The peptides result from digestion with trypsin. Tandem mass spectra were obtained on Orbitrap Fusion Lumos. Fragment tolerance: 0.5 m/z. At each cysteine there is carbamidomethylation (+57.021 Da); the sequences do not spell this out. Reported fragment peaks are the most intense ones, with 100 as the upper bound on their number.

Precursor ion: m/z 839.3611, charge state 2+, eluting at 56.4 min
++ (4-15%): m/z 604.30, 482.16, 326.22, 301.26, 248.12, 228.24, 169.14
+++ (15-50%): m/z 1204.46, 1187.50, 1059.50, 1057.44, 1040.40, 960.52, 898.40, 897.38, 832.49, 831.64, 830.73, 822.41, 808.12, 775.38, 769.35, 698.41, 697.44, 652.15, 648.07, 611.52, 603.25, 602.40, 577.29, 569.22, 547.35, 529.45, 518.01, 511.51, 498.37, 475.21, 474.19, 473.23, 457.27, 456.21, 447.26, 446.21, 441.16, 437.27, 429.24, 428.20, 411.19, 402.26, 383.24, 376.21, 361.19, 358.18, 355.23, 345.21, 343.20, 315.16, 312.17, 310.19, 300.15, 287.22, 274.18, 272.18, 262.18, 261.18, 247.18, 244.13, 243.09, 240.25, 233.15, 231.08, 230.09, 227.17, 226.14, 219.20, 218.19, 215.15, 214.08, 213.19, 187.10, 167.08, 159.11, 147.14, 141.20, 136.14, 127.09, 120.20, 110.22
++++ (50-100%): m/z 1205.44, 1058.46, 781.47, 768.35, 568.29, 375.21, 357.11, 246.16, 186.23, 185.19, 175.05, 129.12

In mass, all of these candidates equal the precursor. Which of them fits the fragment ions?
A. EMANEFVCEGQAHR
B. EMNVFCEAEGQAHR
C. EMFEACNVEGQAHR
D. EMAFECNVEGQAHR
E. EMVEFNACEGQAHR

Option B.

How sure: confident
Identified fragments: 175.05: y_1, 312.17: y_2, 383.24: y_3, 568.29: y_5, 697.44: y_6, 768.35: y_7, 897.38: y_8, 1057.44: y_9, 529.45: y_9²⁺, 1204.46: y_10, 261.18: b_2, 375.21: b_3, 474.19: b_4, 1040.40: y_9-NH3, 1187.50: y_10-NH3, 243.09: b_2-H2O, 357.11: b_3-H2O, 456.21: b_4-H2O, 603.25: b_5-H2O, 233.15: a_2, 446.21: a_4, 830.73: precursor-H2O²⁺, 120.20: Imm-F, 698.41: y_6+i, 769.35: y_7+i